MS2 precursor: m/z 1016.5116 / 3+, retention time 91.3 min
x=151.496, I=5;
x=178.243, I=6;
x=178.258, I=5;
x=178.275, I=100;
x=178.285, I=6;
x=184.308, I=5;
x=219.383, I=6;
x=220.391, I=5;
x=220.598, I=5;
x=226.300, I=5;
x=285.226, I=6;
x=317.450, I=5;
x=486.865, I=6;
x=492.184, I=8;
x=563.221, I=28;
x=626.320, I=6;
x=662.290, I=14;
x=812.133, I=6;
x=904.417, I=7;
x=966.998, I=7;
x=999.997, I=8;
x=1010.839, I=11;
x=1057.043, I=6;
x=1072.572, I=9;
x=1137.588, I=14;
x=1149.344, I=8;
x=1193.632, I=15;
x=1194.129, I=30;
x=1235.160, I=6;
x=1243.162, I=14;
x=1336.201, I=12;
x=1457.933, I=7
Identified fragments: 1194.129 = y21++ isotope | 563.221 = b5+ | 1193.632 = y21++ | 662.290 = b6+ | 1243.162 = y22++ | 1010.839 = precursor-NH3+++ | 1072.572 = y19++ | 492.184 = b4+ | 999.997 = b18-H2O++ | 904.417 = b8+ | 1057.043 = b19-NH3++
Likeliest peptide: [Gln->pyro-Glu]-QHENAVLELGTVQREIESLIAEETNNK (0.60)
Neutral mass: 3046.513 Da

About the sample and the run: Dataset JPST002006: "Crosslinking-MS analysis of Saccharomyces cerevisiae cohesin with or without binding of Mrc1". The specimen is from Saccharomyces cerevisiae. Crosslinking mass spectrometry of purified Saccharomyces cerevisiae cohesin mixed with the replication fork factors Tof1-Csm3 and Chl1, with or without Mrc1, was used to map direct protein contacts between replisome components and cohesin. Crosslinked peptides were enriched by size exclusion chromatography fractionation before LC-MS. Digestion enzyme: trypsin. The instrument used was Orbitrap Fusion Lumos.